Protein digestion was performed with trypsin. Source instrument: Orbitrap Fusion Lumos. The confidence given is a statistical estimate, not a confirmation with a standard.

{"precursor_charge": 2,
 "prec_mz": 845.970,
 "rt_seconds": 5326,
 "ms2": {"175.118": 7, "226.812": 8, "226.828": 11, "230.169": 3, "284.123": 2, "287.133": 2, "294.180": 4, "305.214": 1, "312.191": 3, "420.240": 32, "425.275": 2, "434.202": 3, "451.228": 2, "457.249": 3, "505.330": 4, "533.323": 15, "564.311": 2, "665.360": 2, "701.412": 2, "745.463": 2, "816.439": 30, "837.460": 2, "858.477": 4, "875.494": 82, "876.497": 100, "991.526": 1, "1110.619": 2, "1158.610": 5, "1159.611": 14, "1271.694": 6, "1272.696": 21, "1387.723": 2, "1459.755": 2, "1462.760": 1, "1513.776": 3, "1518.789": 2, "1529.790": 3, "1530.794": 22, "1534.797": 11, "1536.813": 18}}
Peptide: (tmtpro)-DLPADPLTLFER (confidence 99%)
Modified residues: a TMTpro tag on the N-terminus | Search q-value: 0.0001 | Measured neutral mass: 1689.925 Da | Order not shown by the fragments: P3-A4, P6-L7, F10-E11
What each peak is:
175.118,y1
451.228,y3
564.311,y4
665.360,y5
875.494,y7
1158.610,y10
1271.694,y11
420.240,b1
533.323,b2
701.412,b4
816.439,b5
287.133,y2-NH3
434.202,y3-NH3
505.330,a2
837.460,parent-NH3++
284.123,internal PAD
294.180,internal PLT-H2O
312.191,internal PLT
425.275,internal PLTL
305.214,intact tag